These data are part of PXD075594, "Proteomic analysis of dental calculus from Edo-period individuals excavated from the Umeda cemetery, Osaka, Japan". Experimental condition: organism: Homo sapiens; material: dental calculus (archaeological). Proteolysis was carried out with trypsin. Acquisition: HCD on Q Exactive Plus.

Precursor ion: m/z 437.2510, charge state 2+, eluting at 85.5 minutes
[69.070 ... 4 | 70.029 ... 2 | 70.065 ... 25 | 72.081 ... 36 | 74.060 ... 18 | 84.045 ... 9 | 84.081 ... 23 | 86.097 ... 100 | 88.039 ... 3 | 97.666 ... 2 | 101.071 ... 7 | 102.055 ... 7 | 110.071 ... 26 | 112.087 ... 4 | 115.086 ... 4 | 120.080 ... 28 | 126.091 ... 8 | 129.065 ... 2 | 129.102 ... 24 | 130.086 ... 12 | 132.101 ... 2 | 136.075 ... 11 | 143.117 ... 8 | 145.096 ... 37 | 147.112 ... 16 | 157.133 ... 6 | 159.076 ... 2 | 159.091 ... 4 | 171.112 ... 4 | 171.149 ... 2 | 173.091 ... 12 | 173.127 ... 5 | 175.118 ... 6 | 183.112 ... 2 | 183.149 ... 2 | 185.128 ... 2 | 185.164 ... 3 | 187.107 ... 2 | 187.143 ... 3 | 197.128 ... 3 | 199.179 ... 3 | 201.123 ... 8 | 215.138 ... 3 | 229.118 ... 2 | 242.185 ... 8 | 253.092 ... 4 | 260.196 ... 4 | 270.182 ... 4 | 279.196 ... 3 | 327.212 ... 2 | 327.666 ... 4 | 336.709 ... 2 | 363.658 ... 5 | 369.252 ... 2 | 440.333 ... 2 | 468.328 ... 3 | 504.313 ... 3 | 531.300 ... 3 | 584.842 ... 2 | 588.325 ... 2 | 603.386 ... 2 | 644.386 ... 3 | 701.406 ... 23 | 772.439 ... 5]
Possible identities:
1) TAGLRWGL (0.99)
PTMs: none
Monoisotopic mass: 872.4868 Da
Precursor error: +0.7 ppm
Explained intensity: 38%
Residues whose order the peaks leave open: R5-G7
Explained peaks: a1 (74.06), imm. L/I (86.10), imm. R-NH3 (112.09), y1 (132.10), a2 (145.10), imm. W (159.09), y2-H2O (171.11), b2 (173.09), int(GLR) (327.21), y4 (531.30), y5 (644.39), y6 (701.41), y7 (772.44)